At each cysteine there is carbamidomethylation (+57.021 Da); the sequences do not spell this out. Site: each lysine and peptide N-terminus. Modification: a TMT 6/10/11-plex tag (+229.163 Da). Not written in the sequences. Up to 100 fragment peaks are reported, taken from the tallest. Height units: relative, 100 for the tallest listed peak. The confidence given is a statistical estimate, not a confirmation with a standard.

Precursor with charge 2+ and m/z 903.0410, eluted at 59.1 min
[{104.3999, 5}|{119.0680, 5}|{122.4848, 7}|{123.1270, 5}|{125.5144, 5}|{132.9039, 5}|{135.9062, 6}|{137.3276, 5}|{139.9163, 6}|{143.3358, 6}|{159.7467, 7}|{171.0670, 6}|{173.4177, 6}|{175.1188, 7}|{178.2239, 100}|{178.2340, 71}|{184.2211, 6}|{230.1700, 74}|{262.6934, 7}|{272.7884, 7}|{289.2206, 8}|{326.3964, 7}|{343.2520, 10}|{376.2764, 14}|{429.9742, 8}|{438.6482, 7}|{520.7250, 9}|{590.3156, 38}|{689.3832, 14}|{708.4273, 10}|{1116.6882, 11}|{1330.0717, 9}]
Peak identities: intact tag = 230.17; b_1 = 343.25; y_1 = 376.28; b_3 = 590.32; b_4 = 689.38; y_4 = 708.43; y_8 = 1116.69
Peptide call: LSCVPVLVFANK (0.90)
Elemental formula: C78[13C]8H143N17[15N]2O20S
Backbone bonds with an ion: 5 of 11
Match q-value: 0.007
Source protein: ADP-ribosylation factor-like protein 3 (Arl3, P37996)
Protein positions: 116-127
Taxon: Rattus norvegicus
Stretches of unproven order: S2-C3, P5-V8, F9-N11

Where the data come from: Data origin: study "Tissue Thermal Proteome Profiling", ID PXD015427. The sample under study is from Rattus norvegicus. Digestion of the proteins employed trypsin. Instrument: Q Exactive; fragmentation: HCD.